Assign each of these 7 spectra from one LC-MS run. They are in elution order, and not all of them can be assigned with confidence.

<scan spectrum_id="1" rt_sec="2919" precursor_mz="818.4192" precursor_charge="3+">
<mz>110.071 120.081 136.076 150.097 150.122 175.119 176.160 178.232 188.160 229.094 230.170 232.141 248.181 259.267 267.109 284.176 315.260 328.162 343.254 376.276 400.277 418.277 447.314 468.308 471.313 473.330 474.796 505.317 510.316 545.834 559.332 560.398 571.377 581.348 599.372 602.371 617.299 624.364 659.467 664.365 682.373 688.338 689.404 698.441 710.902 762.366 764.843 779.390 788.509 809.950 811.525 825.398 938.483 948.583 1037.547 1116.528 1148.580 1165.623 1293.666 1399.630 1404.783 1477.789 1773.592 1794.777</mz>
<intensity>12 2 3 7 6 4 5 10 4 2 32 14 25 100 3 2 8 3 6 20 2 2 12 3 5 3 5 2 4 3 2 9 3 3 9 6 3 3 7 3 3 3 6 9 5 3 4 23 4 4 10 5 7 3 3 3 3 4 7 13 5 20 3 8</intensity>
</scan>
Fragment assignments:
  376.276 y(1) +K(+229.16)
  447.314 y(2) +A
  560.398 y(3) +I
  659.467 y(4) +V
  788.509 y(5) +E
  664.365 b(3) +(+229.16)-YRD
  779.390 b(4) +N(+0.98)
  1399.630 b(9)
  764.843 b(10)^2 +E
  1794.777 b(12) +HE
  762.366 b(4)-17
  110.071 imm(H)
  136.076 imm(Y)
  230.170 whole tag
Candidates:
  (+229.16)-YRDN(+0.98)NYLDDEHEVIAK(+229.16)	99%
Chemical formula: C102[13C]8H167N25[15N]2O36
Share of listed intensity explained: 30%
Protein's organism: Bacillus subtilis

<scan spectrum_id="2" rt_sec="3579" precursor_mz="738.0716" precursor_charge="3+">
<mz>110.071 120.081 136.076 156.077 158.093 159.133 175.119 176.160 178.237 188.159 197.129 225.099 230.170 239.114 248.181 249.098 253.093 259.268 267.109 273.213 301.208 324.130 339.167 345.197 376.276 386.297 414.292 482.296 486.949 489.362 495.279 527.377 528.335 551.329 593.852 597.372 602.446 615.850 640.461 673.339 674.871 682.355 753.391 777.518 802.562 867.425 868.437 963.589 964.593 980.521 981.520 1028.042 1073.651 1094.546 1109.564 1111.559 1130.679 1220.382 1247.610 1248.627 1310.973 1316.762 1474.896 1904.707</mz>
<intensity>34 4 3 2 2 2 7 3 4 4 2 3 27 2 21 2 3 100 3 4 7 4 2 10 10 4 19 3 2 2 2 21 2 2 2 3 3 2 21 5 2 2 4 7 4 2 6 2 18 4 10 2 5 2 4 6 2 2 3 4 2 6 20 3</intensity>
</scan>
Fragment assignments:
  175.119 y(1) +R
  682.355 y(6)
  753.391 y(7) +A
  867.425 y(8) +N
  980.521 y(9) +L
  1109.564 y(10) +E
  301.208 b(1) +(+229.16)-A
  414.292 b(2) +L
  527.377 b(3) +I
  640.461 b(4) +L
  777.518 b(5) +H
  963.589 b(7) +AD
  482.296 b(7)^2
  158.093 y(1)-17
  273.213 a(1)
  386.297 a(2)
  324.130 int(HAD)
  110.071 imm(H)
  120.081 imm(F)
  230.170 whole tag
  964.593 b(7) 13C
  981.520 y(9) 13C
Candidates:
  (+229.16)-ALILHADHELNASTFTAR at M+3	99%
Chemical formula: C95[13C]4H158N27[15N]O29
Share of listed intensity explained: 44%
Protein's organism: Bacillus subtilis

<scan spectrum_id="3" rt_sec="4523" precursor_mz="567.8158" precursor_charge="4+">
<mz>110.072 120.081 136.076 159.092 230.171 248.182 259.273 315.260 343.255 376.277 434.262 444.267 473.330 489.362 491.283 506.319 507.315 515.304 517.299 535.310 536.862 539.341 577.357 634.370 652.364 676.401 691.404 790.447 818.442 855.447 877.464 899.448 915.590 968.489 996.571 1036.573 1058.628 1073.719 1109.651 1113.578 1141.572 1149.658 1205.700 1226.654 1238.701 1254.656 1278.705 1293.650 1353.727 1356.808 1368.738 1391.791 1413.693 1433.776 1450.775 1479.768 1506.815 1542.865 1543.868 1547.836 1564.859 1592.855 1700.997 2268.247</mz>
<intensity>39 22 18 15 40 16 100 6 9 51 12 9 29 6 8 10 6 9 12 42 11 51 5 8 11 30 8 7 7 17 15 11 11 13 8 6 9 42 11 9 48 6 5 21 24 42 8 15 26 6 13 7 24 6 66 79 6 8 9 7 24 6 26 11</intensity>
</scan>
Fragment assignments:
  376.277 y(1) +K(+229.16)
  539.341 y(2) +Y
  676.401 y(3) +H
  1278.705 y(8)
  1391.791 y(9) +L
  1506.815 y(10) +D
  343.255 b(1) +(+229.16)-I
  506.319 b(2) +Y
  691.404 b(4) +QG
  877.464 b(6) +AD
  1141.572 b(8) +LE(+21.98)
  1254.656 b(9) +L
  1479.768 b(11) +PQ
  1592.855 b(12) +I
  315.260 a(1)
  1113.578 a(8)
  1564.859 a(12)
  2268.247 precursor
  110.072 imm(H)
  136.076 imm(Y)
  230.171 whole tag
Candidates:
  (+229.16)-IYQGADLELPQIHYK(+229.16) and a sodium ion in place of a proton (+21.982 Da), position not fixed by the fragments	90%
Protein's organism: Bacillus subtilis

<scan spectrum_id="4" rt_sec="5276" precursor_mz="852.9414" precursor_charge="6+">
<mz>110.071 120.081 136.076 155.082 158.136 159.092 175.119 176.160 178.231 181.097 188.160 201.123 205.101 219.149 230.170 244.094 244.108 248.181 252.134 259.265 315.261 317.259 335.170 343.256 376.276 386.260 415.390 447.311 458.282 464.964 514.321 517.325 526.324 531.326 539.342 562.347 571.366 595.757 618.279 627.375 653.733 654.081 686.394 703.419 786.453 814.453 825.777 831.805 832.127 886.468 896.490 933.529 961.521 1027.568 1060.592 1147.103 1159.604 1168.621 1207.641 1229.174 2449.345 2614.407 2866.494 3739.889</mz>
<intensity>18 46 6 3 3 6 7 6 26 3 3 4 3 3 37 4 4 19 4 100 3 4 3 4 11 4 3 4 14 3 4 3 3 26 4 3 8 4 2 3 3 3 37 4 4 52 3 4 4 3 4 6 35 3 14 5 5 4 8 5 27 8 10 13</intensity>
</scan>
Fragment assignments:
  175.119 y(1) +R
  531.326 y(5)
  896.490 y(8) +HLD
  627.375 y(9)^2 +K(+229.16)
  2614.407 y(19)
  2866.494 y(21) +HD
  343.256 b(1) +(+229.16)-L
  458.282 b(2) +D
  571.366 b(3) +L
  686.394 b(4) +D
  814.453 b(5) +Q
  961.521 b(6) +F
  1060.592 b(7) +V
  3739.889 y(30)-64
  315.261 a(1)
  786.453 a(5)
  933.529 a(6)
  155.082 int(PG)
  201.123 int(SI)
  244.094 int(DQ)
  244.108 int(GW)
  252.134 int(PPG)
  110.071 imm(H)
  120.081 imm(F)
  159.092 imm(W)
  230.170 whole tag
Candidates:
  (+229.16)-LDLDQFVFTPPGPM(+15.99)GWQAHDSISAEK(+229.16)EEEEK(+229.16)HLDVGSIR at M+1	65%
  (+229.16)-LDLDQFVFTPP(+15.99)GPMGWQAHDSISAEK(+229.16)EEEEK(+229.16)HLDVGSIR at M+1	10%
  (+229.16)-LDLDQFVFTPPGPMGW(+15.99)QAHDSISAEK(+229.16)EEEEK(+229.16)HLDVGSIR at M+1	10%
The site of the modification is ambiguous.
Protein's organism: Bacillus subtilis

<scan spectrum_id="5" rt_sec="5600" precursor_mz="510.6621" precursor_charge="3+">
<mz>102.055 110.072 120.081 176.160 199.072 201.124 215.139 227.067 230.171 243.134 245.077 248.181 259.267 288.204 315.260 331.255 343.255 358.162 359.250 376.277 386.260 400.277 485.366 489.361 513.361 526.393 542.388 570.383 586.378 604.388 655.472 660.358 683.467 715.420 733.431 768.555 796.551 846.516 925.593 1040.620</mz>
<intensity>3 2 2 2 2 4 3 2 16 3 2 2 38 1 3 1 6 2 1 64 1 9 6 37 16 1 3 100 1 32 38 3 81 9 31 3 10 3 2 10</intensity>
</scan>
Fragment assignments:
  376.277 y(1) +K(+229.16)
  489.361 y(2) +I
  604.388 y(3) +D
  733.431 y(4) +E
  846.516 y(5) +I
  343.255 b(1) +(+229.16)-L
  400.277 b(2) +G
  513.361 b(3) +L
  570.383 b(4) +G
  683.467 b(5) +L
  796.551 b(6) +I
  925.593 b(7) +E
  1040.620 b(8) +D
  359.250 y(1)-17
  586.378 y(3)-18
  715.420 y(4)-18
  315.260 a(1)
  485.366 a(3)
  542.388 a(4)
  655.472 a(5)
  768.555 a(6)
  215.139 int(IE-28)
  227.067 int(ED-18)
  243.134 int(IE)
  245.077 int(ED)
  358.162 int(IED)
  102.055 imm(E)
  230.171 whole tag
Candidates:
  (+229.16)-LGLGLIEDIK(+229.16) at M+1	99%
Chemical formula: C65[13C]8H127N13[15N]2O19
Share of listed intensity explained: 89%
Protein's organism: Bacillus subtilis

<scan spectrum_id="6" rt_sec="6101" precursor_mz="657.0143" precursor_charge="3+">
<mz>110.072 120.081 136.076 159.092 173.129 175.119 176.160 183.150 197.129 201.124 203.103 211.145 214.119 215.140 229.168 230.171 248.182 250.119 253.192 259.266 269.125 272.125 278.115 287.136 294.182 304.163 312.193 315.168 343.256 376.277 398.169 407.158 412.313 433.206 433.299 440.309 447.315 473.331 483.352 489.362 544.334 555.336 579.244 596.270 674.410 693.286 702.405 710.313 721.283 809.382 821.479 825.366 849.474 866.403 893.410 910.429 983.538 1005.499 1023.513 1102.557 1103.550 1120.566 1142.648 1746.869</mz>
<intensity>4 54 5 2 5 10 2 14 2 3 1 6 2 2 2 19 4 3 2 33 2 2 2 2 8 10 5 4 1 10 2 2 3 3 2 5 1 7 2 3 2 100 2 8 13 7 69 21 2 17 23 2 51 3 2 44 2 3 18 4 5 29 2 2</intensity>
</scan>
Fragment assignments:
  175.119 y(1) +R
  304.163 y(2) +E
  433.206 y(3) +E
  596.270 y(4) +Y
  710.313 y(5) +N
  809.382 y(6) +V
  910.429 y(7) +T
  1023.513 y(8) +L
  1120.566 y(9) +P
  440.309 b(2) +(+229.16)-PL
  555.336 b(3) +D
  702.405 b(4) +F
  849.474 b(5) +F
  287.136 y(2)-17
  579.244 y(4)-17
  693.286 y(5)-17
  893.410 y(7)-17
  1005.499 y(8)-18
  1102.557 y(9)-18
  1103.550 y(9)-17
  1142.648 b(8)-18
  412.313 a(2)
  674.410 a(4)
  821.479 a(5)
  173.129 int(TV-28)
  183.150 int(PL-28)
  197.129 int(LT-18)
  201.124 int(TV)
  211.145 int(PL)
  214.119 int(VN)
  215.140 int(LT)
  250.119 int(NY-28)
  278.115 int(NY)
  294.182 int(PLT-18)
  312.193 int(PLT)
  315.168 int(TVN)
  407.158 int(NYE)
  120.081 imm(F)
  136.076 imm(Y)
  230.171 whole tag
Candidates:
  (+229.16)-PLDFFPLTVNYEER	99%
Chemical formula: C90[13C]4H138N19[15N]O26
Share of listed intensity explained: 86%
Protein's organism: Bacillus subtilis

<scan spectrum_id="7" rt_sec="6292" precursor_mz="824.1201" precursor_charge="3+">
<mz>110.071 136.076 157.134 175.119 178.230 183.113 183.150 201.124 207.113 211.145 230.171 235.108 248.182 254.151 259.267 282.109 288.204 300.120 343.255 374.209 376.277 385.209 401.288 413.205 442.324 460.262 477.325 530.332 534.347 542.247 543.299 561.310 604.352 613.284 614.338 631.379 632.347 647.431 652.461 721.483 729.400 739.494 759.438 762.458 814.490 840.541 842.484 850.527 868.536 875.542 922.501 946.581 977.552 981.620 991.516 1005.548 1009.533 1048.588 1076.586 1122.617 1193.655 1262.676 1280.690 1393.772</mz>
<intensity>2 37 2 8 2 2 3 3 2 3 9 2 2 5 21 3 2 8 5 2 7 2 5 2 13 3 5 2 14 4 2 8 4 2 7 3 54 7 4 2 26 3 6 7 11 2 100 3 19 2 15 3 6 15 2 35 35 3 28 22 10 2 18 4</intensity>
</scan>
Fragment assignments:
  175.119 y(1) +R
  288.204 y(2) +L
  401.288 y(3) +L
  530.332 y(4) +E
  631.379 y(5) +T
  759.438 y(6) +Q
  922.501 y(7) +Y
  1009.533 y(8) +S
  1122.617 y(9) +I
  1193.655 y(10) +A
  1280.690 y(11) +S
  1393.772 y(12) +L
  460.262 b(2) +(+229.16)-TE
  561.310 b(3) +T
  632.347 b(4) +A
  729.400 b(5) +P
  842.484 b(6) +L
  1005.548 b(7) +Y
  1076.586 b(8) +A
  991.516 y(8)-18
  1262.676 y(11)-18
  543.299 b(3)-18
  614.338 b(4)-18
  604.352 a(4)
  814.490 a(6)
  977.552 a(7)
  1048.588 a(8)
  183.113 int(LS-18)
  183.150 int(PL-28)
  201.124 int(LS)
  207.113 int(YA-28)
  211.145 int(PL)
  235.108 int(YA)
  374.209 int(PLY)
  136.076 imm(Y)
  230.171 whole tag
Candidates:
  (+229.16)-TETAPLYALSAISYQTELLR at M+1	99%
Chemical formula: C109[13C]4H182N25[15N]O35
Share of listed intensity explained: 75%
Protein's organism: Bacillus subtilis

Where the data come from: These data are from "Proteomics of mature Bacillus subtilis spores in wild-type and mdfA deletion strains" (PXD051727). This sample is of Bacillus subtilis PY79 origin. The sample: strain: PY79; material: mature spores; extract: high pH reversed-phase peptide fraction; fraction: 5. Digestion of the proteins employed trypsin. Spectrometer: Orbitrap Fusion.